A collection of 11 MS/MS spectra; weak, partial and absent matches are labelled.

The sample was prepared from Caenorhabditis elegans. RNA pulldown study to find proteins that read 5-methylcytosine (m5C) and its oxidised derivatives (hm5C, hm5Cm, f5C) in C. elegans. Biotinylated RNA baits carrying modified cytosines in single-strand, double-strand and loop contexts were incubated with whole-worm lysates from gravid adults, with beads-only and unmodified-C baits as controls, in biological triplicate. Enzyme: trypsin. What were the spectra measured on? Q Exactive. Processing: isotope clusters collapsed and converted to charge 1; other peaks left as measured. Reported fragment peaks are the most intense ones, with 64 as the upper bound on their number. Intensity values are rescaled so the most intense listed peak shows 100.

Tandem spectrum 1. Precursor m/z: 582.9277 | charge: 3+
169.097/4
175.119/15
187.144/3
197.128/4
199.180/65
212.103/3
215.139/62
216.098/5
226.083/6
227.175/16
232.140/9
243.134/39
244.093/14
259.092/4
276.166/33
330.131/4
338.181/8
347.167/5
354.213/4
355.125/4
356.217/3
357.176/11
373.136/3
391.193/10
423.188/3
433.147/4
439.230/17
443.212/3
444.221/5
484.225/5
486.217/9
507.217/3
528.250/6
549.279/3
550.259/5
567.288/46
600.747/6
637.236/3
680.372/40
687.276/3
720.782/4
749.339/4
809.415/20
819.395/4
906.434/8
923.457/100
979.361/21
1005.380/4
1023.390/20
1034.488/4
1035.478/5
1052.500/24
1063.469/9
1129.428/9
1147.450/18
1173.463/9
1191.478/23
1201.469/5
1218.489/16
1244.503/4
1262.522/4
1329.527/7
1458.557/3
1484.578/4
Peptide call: IIEEAPAPNMEHDTR with an aluminium ion in place of three protons (+23.958 Da) (unlocalised)
How sure: fairly high
Other contenders: nothing close
Fragment matches:
169.097/4 = ?
175.119/15 = y1
187.144/3 = ?
197.128/4 = ?
199.180/65 = a2
212.103/3 = ?
215.139/62 = ?
216.098/5 = ?
226.083/6 = ?
227.175/16 = b2
232.140/9 = ?
243.134/39 = ?
244.093/14 = ?
259.092/4 = ?
276.166/33 = y2
330.131/4 = internal EEA
338.181/8 = ?
347.167/5 = ?
354.213/4 = ?
355.125/4 = ?
356.217/3 = b3
357.176/11 = ?
373.136/3 = ?
391.193/10 = y3
423.188/3 = ?
433.147/4 = ?
439.230/17 = ?
443.212/3 = internal IEEA
444.221/5 = ?
484.225/5 = ?
486.217/9 = ?
507.217/3 = ?
528.250/6 = y4
549.279/3 = ?
550.259/5 = ?
567.288/46 = ?
600.747/6 = ?
637.236/3 = ?
680.372/40 = ?
687.276/3 = y12-H2O++
720.782/4 = ?
749.339/4 = ?
809.415/20 = ?
819.395/4 = ?
906.434/8 = ?
923.457/100 = ?
979.361/21 = ?
1005.380/4 = y8-H2O
1023.390/20 = y8
1034.488/4 = ?
1035.478/5 = ?
1052.500/24 = ?
1063.469/9 = ?
1129.428/9 = ?
1147.450/18 = ?
1173.463/9 = y10-H2O
1191.478/23 = y10
1201.469/5 = ?
1218.489/16 = ?
1244.503/4 = y11-H2O
1262.522/4 = y11
1329.527/7 = ?
1458.557/3 = ?
1484.578/4 = ?

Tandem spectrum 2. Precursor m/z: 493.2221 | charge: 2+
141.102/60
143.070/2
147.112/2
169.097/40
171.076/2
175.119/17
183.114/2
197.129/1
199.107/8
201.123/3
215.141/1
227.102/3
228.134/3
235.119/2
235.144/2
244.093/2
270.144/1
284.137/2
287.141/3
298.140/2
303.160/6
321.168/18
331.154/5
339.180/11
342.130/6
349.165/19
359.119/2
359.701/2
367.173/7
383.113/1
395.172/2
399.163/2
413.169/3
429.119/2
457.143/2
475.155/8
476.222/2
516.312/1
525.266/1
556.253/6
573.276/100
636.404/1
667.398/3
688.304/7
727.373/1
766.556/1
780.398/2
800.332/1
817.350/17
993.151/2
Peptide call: (+26.02)-AAEDPWDR
How sure: fairly high
Other contenders: nothing close
Modifications: an acetaldehyde adduct on the N-terminus
Fragment matches:
141.102/60 = a2
143.070/2 = ?
147.112/2 = ?
169.097/40 = b2
171.076/2 = ?
175.119/17 = y1
183.114/2 = ?
197.129/1 = ?
199.107/8 = ?
201.123/3 = ?
215.141/1 = ?
227.102/3 = ?
228.134/3 = ?
235.119/2 = ?
235.144/2 = ?
244.093/2 = ?
270.144/1 = a3
284.137/2 = internal PW
287.141/3 = y4++
298.140/2 = b3
303.160/6 = ?
321.168/18 = ?
331.154/5 = ?
339.180/11 = ?
342.130/6 = internal EDP
349.165/19 = ?
359.119/2 = ?
359.701/2 = ?
367.173/7 = ?
383.113/1 = ?
395.172/2 = ?
399.163/2 = internal DPW
413.169/3 = b4
429.119/2 = ?
457.143/2 = ?
475.155/8 = ?
476.222/2 = y3
516.312/1 = ?
525.266/1 = ?
556.253/6 = y4-NH3
573.276/100 = y4
636.404/1 = ?
667.398/3 = ?
688.304/7 = y5
727.373/1 = ?
766.556/1 = ?
780.398/2 = ?
800.332/1 = ?
817.350/17 = y6
993.151/2 = ?

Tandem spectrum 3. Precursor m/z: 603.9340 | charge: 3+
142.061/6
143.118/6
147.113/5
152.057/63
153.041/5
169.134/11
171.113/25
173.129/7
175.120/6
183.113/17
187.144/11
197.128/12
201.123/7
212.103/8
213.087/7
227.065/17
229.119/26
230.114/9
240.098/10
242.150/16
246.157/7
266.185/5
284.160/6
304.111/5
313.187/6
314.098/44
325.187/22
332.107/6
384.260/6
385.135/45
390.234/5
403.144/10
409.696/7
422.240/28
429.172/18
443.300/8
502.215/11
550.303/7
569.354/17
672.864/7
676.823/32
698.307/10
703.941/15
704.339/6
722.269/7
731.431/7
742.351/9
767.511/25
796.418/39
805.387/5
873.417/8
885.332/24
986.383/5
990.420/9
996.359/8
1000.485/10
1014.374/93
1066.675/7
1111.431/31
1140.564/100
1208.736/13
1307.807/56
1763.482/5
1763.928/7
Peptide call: VDRPDDYEPPVQQEV plus an aluminium ion in place of three protons (+23.958 Da), site not determined
How sure: low
Other contenders: nothing close
Fragment matches:
142.061/6 = ?
143.118/6 = ?
147.113/5 = ?
152.057/63 = ?
153.041/5 = ?
169.134/11 = ?
171.113/25 = ?
173.129/7 = ?
175.120/6 = ?
183.113/17 = ?
187.144/11 = ?
197.128/12 = ?
201.123/7 = ?
212.103/8 = ?
213.087/7 = ?
227.065/17 = ?
229.119/26 = y2-H2O
230.114/9 = ?
240.098/10 = ?
242.150/16 = ?
246.157/7 = ?
266.185/5 = ?
284.160/6 = ?
304.111/5 = ?
313.187/6 = ?
314.098/44 = ?
325.187/22 = internal PVQ
332.107/6 = ?
384.260/6 = ?
385.135/45 = ?
390.234/5 = ?
403.144/10 = ?
409.696/7 = ?
422.240/28 = internal PPVQ
429.172/18 = ?
443.300/8 = ?
502.215/11 = ?
550.303/7 = ?
569.354/17 = ?
672.864/7 = ?
676.823/32 = ?
698.307/10 = ?
703.941/15 = ?
704.339/6 = ?
722.269/7 = b6
731.431/7 = ?
742.351/9 = ?
767.511/25 = ?
796.418/39 = y7
805.387/5 = ?
873.417/8 = ?
885.332/24 = b7
986.383/5 = a8
990.420/9 = ?
996.359/8 = b8-H2O
1000.485/10 = ?
1014.374/93 = b8
1066.675/7 = ?
1111.431/31 = b9
1140.564/100 = ?
1208.736/13 = ?
1307.807/56 = ?
1763.482/5 = ?
1763.928/7 = ?

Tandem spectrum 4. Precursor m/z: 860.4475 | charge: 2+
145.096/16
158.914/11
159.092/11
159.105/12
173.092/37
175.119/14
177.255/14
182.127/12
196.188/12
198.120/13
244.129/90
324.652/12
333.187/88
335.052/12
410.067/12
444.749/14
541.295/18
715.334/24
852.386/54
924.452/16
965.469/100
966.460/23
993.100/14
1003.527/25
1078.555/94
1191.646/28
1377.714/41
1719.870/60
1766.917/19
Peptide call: TAAVDALLIEQFN(+0.98)TGR
How sure: fairly high
Other contenders: nothing close
Modifications: deamidation on N13
Fragment matches:
145.096/16 = a2
158.914/11 = ?
159.092/11 = ?
159.105/12 = ?
173.092/37 = b2
175.119/14 = y1
177.255/14 = ?
182.127/12 = ?
196.188/12 = ?
198.120/13 = ?
244.129/90 = b3
324.652/12 = ?
333.187/88 = y3
335.052/12 = ?
410.067/12 = ?
444.749/14 = ?
541.295/18 = ?
715.334/24 = ?
852.386/54 = y7
924.452/16 = ?
965.469/100 = y8
966.460/23 = ?
993.100/14 = ?
1003.527/25 = ?
1078.555/94 = y9
1191.646/28 = y10
1377.714/41 = y12
1719.870/60 = ?
1766.917/19 = ?

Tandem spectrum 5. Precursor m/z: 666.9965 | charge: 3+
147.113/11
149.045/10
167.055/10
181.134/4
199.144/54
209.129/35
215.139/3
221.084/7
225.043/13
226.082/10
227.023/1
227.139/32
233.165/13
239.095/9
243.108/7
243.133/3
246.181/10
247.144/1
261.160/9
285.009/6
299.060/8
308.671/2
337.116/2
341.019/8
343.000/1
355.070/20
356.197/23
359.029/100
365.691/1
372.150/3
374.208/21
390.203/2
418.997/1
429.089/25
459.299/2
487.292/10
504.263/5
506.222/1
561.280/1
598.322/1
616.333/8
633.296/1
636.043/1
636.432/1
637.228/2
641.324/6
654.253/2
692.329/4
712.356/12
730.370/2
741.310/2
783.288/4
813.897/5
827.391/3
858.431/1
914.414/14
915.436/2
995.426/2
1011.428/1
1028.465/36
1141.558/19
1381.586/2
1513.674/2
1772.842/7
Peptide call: (+26.02)-VTFLENQLNSDAHEEVK
How sure: fairly high
Other contenders: nothing close
Modifications: an acetaldehyde adduct on the N-terminus
Fragment matches:
147.113/11 = y1
149.045/10 = ?
167.055/10 = ?
181.134/4 = ?
199.144/54 = a2
209.129/35 = b2-H2O
215.139/3 = internal LE-CO
221.084/7 = ?
225.043/13 = ?
226.082/10 = ?
227.023/1 = ?
227.139/32 = b2
233.165/13 = internal FL-CO
239.095/9 = ?
243.108/7 = internal NQ
243.133/3 = internal LE
246.181/10 = y2
247.144/1 = ?
261.160/9 = internal FL
285.009/6 = ?
299.060/8 = ?
308.671/2 = ?
337.116/2 = ?
341.019/8 = ?
343.000/1 = ?
355.070/20 = ?
356.197/23 = b3-H2O
359.029/100 = ?
365.691/1 = ?
372.150/3 = internal ENQ
374.208/21 = b3
390.203/2 = internal FLE
418.997/1 = ?
429.089/25 = ?
459.299/2 = a4
487.292/10 = b4
504.263/5 = y4
506.222/1 = y9-NH3++
561.280/1 = ?
598.322/1 = b5-H2O
616.333/8 = b5
633.296/1 = ?
636.043/1 = ?
636.432/1 = ?
637.228/2 = ?
641.324/6 = y5
654.253/2 = ?
692.329/4 = y12++
712.356/12 = y6
730.370/2 = b6
741.310/2 = ?
783.288/4 = ?
813.897/5 = ?
827.391/3 = y7
858.431/1 = b7
914.414/14 = y8
915.436/2 = ?
995.426/2 = ?
1011.428/1 = y9-NH3
1028.465/36 = y9
1141.558/19 = y10
1381.586/2 = ?
1513.674/2 = ?
1772.842/7 = y15

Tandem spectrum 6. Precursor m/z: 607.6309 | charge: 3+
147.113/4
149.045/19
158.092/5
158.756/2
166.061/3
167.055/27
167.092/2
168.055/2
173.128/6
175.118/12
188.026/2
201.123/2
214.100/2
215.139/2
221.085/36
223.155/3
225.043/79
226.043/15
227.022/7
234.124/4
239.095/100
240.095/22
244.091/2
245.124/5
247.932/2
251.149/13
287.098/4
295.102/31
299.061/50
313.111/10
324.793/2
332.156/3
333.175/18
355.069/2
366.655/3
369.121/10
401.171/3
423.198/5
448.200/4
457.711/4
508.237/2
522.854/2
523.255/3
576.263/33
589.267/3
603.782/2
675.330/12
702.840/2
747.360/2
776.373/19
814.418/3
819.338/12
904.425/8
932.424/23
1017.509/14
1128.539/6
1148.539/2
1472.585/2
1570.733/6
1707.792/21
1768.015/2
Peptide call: LHDLH(+57.02)GDSITVGADGEK
How sure: medium
Other contenders: LHD(+57.02)LHGDSITVGADGEK, very low
Too few site-determining ions to place the modification firmly.
Fragment matches (top candidate):
147.113/4 = y1
149.045/19 = ?
158.092/5 = ?
158.756/2 = ?
166.061/3 = ?
167.055/27 = ?
167.092/2 = y3++
168.055/2 = ?
173.128/6 = ?
175.118/12 = ?
188.026/2 = ?
201.123/2 = ?
214.100/2 = ?
215.139/2 = ?
221.085/36 = ?
223.155/3 = a2
225.043/79 = ?
226.043/15 = ?
227.022/7 = ?
234.124/4 = ?
239.095/100 = ?
240.095/22 = ?
244.091/2 = internal GAD
245.124/5 = ?
247.932/2 = ?
251.149/13 = b2
287.098/4 = ?
295.102/31 = ?
299.061/50 = ?
313.111/10 = ?
324.793/2 = ?
332.156/3 = ?
333.175/18 = y3
355.069/2 = ?
366.655/3 = ?
369.121/10 = ?
401.171/3 = ?
423.198/5 = b7++
448.200/4 = y4
457.711/4 = b8-H2O++
508.237/2 = ?
522.854/2 = ?
523.255/3 = b9++
576.263/33 = y6
589.267/3 = ?
603.782/2 = ?
675.330/12 = y7
702.840/2 = ?
747.360/2 = ?
776.373/19 = y8
814.418/3 = ?
819.338/12 = ?
904.425/8 = a8
932.424/23 = b8
1017.509/14 = ?
1128.539/6 = b10-H2O
1148.539/2 = y12
1472.585/2 = ?
1570.733/6 = y15
1707.792/21 = y16
1768.015/2 = ?

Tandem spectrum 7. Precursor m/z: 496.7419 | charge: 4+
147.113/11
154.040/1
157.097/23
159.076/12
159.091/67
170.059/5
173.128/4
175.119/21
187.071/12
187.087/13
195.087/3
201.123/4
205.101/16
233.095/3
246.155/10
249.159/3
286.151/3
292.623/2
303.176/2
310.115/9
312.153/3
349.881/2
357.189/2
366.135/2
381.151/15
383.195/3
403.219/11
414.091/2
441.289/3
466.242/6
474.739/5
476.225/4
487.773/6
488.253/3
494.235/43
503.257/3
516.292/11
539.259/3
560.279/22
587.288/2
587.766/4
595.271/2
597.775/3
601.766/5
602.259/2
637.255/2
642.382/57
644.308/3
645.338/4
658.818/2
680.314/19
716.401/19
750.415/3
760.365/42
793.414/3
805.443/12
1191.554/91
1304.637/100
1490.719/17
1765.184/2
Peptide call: HGN(+0.98)ALWLNEREC(+57.02)SIQR
How sure: high
Other contenders: nothing close
Modifications: deamidation on N3 and carbamidomethylation on C12
Fragment matches:
147.113/11 = ?
154.040/1 = ?
157.097/23 = ?
159.076/12 = internal N(+0.98)A-CO
159.091/67 = immonium W
170.059/5 = ?
173.128/4 = internal SI-CO
175.119/21 = y1
187.071/12 = internal N(+0.98)A
187.087/13 = ?
195.087/3 = b2
201.123/4 = internal SI
205.101/16 = ?
233.095/3 = ?
246.155/10 = ?
249.159/3 = ?
286.151/3 = y2-NH3
292.623/2 = ?
303.176/2 = y2
310.115/9 = b3
312.153/3 = ?
349.881/2 = ?
357.189/2 = ?
366.135/2 = ?
381.151/15 = b4
383.195/3 = ?
403.219/11 = ?
414.091/2 = ?
441.289/3 = ?
466.242/6 = a5
474.739/5 = y7++
476.225/4 = b5-H2O
487.773/6 = ?
488.253/3 = ?
494.235/43 = b5
503.257/3 = ?
516.292/11 = ?
539.259/3 = y8++
560.279/22 = ?
587.288/2 = ?
587.766/4 = y9-NH3++
595.271/2 = ?
597.775/3 = ?
601.766/5 = ?
602.259/2 = ?
637.255/2 = ?
642.382/57 = ?
644.308/3 = y10-NH3++
645.338/4 = ?
658.818/2 = ?
680.314/19 = b6
716.401/19 = ?
750.415/3 = ?
760.365/42 = ?
793.414/3 = ?
805.443/12 = ?
1191.554/91 = y9
1304.637/100 = y10
1490.719/17 = y11
1765.184/2 = ?

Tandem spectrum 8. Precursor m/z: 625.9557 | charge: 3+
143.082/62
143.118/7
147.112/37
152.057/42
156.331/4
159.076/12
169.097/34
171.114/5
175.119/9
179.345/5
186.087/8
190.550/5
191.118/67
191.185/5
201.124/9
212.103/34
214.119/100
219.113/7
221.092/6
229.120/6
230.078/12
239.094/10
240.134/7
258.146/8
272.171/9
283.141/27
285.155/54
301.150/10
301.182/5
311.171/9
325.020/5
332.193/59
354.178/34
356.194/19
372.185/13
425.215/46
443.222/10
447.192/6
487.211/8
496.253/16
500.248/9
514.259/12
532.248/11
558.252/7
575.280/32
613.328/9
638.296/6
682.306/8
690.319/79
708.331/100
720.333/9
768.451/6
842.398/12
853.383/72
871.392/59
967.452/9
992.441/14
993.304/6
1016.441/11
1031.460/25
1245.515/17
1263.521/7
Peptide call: AAAAASAVNDYYGTW(+31.99)GQK
How sure: fairly high
Other contenders: nothing close
Modifications: dioxidation on W15
Fragment matches:
143.082/62 = b2
143.118/7 = internal AV-CO
147.112/37 = y1
152.057/42 = ?
156.331/4 = ?
159.076/12 = internal AS
169.097/34 = ?
171.114/5 = internal AV
175.119/9 = ?
179.345/5 = ?
186.087/8 = internal GQ
190.550/5 = ?
191.118/67 = ?
191.185/5 = ?
201.124/9 = ?
212.103/34 = ?
214.119/100 = b3
219.113/7 = ?
221.092/6 = internal YG
229.120/6 = ?
230.078/12 = internal ND
239.094/10 = ?
240.134/7 = ?
258.146/8 = y2-NH3
272.171/9 = ?
283.141/27 = ?
285.155/54 = b4
301.150/10 = internal AAAS
301.182/5 = ?
311.171/9 = ?
325.020/5 = ?
332.193/59 = y3
354.178/34 = ?
356.194/19 = b5
372.185/13 = internal SAVN
425.215/46 = b6-H2O
443.222/10 = b6
447.192/6 = ?
487.211/8 = ?
496.253/16 = b7-H2O
500.248/9 = ?
514.259/12 = b7
532.248/11 = y4-H2O
558.252/7 = ?
575.280/32 = ?
613.328/9 = b8
638.296/6 = ?
682.306/8 = ?
690.319/79 = y6-H2O
708.331/100 = y6
720.333/9 = ?
768.451/6 = ?
842.398/12 = b10
853.383/72 = y7-H2O
871.392/59 = y7
967.452/9 = ?
992.441/14 = ?
993.304/6 = ?
1016.441/11 = y8-H2O
1031.460/25 = ?
1245.515/17 = y10-H2O
1263.521/7 = y10

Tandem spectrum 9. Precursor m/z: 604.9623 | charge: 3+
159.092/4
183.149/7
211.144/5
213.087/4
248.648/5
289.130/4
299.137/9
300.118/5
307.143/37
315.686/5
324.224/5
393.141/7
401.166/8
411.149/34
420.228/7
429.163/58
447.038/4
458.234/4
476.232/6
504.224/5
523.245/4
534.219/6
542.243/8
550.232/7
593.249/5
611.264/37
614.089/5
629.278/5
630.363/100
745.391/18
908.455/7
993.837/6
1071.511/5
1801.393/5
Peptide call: (+26.02)-EGSEISIYYDPLIC(+57.02)K
How sure: fairly high
Other contenders: nothing close
Modifications: an acetaldehyde adduct on the N-terminus and carbamidomethylation on C14
Fragment matches:
159.092/4 = ?
183.149/7 = internal PL-CO
211.144/5 = internal PL
213.087/4 = b2
248.648/5 = ?
289.130/4 = y2-H2O
299.137/9 = ?
300.118/5 = b3
307.143/37 = y2
315.686/5 = y5++
324.224/5 = ?
393.141/7 = ?
401.166/8 = a4
411.149/34 = b4-H2O
420.228/7 = y3
429.163/58 = b4
447.038/4 = ?
458.234/4 = ?
476.232/6 = ?
504.224/5 = ?
523.245/4 = ?
534.219/6 = ?
542.243/8 = b5
550.232/7 = ?
593.249/5 = ?
611.264/37 = b6-H2O
614.089/5 = ?
629.278/5 = b6
630.363/100 = y5
745.391/18 = y6
908.455/7 = y7
993.837/6 = ?
1071.511/5 = y8
1801.393/5 = ?

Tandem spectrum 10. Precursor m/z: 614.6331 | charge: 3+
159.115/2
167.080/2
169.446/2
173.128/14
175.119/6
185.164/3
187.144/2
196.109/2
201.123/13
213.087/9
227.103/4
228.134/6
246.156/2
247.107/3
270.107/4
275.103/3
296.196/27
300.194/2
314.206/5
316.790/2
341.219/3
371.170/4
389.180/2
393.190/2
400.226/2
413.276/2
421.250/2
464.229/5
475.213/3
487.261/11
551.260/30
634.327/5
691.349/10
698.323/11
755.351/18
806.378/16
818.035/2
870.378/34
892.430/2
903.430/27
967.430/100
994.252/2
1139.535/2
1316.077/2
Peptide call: ISLVQYGNPN(+0.98)GFSAM(+15.99)AR
How sure: fairly high
Other contenders: nothing close
Modifications: deamidation on N10 and oxidation on M15
Fragment matches:
159.115/2 = ?
167.080/2 = ?
169.446/2 = ?
173.128/14 = a2
175.119/6 = y1
185.164/3 = ?
187.144/2 = ?
196.109/2 = ?
201.123/13 = b2
213.087/9 = internal PN(+0.98)
227.103/4 = ?
228.134/6 = internal VQ
246.156/2 = y2
247.107/3 = ?
270.107/4 = internal PN(+0.98)G
275.103/3 = ?
296.196/27 = b3-H2O
300.194/2 = internal SLV
314.206/5 = b3
316.790/2 = ?
341.219/3 = internal LVQ
371.170/4 = ?
389.180/2 = ?
393.190/2 = y3
400.226/2 = ?
413.276/2 = b4
421.250/2 = ?
464.229/5 = y4
475.213/3 = y9-H2O++
487.261/11 = y5-CH4SO
551.260/30 = y5
634.327/5 = y6-CH4SO
691.349/10 = y7-CH4SO
698.323/11 = y6
755.351/18 = y7
806.378/16 = y8-CH4SO
818.035/2 = ?
870.378/34 = y8
892.430/2 = ?
903.430/27 = y9-CH4SO
967.430/100 = y9
994.252/2 = ?
1139.535/2 = ?
1316.077/2 = ?

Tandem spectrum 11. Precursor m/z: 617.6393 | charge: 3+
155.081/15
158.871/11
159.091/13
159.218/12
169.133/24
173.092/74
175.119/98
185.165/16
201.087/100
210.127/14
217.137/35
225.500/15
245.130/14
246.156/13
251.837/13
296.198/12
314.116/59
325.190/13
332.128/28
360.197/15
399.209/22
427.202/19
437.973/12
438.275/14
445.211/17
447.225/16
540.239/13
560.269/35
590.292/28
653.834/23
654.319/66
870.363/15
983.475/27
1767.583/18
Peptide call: EAMLVGAPVIGLNDSGGAR plus an aluminium ion in place of three protons (+23.958 Da), site not determined
How sure: fairly high
Other contenders: nothing close
Fragment matches:
155.081/15 = ?
158.871/11 = ?
159.091/13 = ?
159.218/12 = ?
169.133/24 = ?
173.092/74 = a2
175.119/98 = y1
185.165/16 = ?
201.087/100 = b2
210.127/14 = ?
217.137/35 = internal ML-CO
225.500/15 = ?
245.130/14 = internal ML
246.156/13 = y2
251.837/13 = ?
296.198/12 = ?
314.116/59 = b3-H2O
325.190/13 = ?
332.128/28 = b3
360.197/15 = y4
399.209/22 = ?
427.202/19 = b4-H2O
437.973/12 = ?
438.275/14 = ?
445.211/17 = b4
447.225/16 = ?
540.239/13 = ?
560.269/35 = ?
590.292/28 = y12++
653.834/23 = ?
654.319/66 = y14++
870.363/15 = y9
983.475/27 = ?
1767.583/18 = ?